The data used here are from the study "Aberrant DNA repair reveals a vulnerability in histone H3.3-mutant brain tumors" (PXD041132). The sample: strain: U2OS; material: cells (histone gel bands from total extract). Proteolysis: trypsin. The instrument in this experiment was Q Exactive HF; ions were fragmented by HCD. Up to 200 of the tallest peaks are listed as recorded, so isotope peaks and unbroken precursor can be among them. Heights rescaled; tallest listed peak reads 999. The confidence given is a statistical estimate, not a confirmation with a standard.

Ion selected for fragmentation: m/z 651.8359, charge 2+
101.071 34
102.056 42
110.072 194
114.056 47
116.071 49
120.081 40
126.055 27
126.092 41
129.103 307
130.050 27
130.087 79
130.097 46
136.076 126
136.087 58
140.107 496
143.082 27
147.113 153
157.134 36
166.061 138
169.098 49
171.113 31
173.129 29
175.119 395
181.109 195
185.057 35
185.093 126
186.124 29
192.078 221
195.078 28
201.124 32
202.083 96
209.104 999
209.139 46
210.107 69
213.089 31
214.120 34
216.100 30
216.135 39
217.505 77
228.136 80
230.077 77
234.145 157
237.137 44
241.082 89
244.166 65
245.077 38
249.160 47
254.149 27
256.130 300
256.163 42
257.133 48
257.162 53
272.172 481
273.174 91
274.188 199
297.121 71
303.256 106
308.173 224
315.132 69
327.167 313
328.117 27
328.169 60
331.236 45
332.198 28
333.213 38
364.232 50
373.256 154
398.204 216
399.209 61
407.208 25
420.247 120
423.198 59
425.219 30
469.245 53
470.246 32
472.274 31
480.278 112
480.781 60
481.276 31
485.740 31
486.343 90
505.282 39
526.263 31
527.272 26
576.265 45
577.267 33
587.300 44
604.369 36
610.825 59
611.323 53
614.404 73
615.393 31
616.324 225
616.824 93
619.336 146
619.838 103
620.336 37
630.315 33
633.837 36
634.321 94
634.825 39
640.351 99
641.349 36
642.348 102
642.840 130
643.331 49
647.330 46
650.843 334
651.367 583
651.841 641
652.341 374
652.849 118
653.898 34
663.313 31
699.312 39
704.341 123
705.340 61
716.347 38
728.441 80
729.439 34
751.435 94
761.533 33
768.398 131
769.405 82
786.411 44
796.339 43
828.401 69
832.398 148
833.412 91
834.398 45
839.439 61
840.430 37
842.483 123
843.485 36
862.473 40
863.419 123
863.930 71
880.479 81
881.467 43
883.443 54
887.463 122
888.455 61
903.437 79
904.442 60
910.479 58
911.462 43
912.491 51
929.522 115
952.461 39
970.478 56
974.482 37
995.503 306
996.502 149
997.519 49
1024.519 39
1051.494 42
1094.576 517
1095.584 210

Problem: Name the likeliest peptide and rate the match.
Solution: AHVDEFK[+56.0262]SVSK (confidence 90%)

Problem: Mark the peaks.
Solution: y1+ 147.113, y2+ 234.145, y3+ 333.213, y4+ 420.247, y5+ 604.369, y6+ 751.435, y7+ 880.479, y8+ 995.503, y9+ 1094.576, y10++ 616.324, b2+ 209.104, b3+ 308.173, b4+ 423.198, b6+ 699.312, b8++ 485.740, y1-H2O+ 129.103, y1-NH3+ 130.087, y2-H2O+ 216.135, y7-H2O+ 862.473, b8-H2O+ 952.461, b9-H2O++ 526.263, a2+ 181.109, precursor-H2O++ 642.840, precursor-NH3++ 643.331, precursor++ 651.841, internal DEFK[+56.0262] 576.265, E immonium 102.056, H immonium 110.072, F immonium 120.081, b2+ isotope 210.107, internal DEFK[+56.0262] isotope 577.267, y10++ isotope 616.824, precursor++ isotope 652.341, y8+ isotope 996.502, y9+ isotope 1095.584

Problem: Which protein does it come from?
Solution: UTP--glucose-1-phosphate uridylyltransferase (UGP2, Q16851), residues 313 to 323.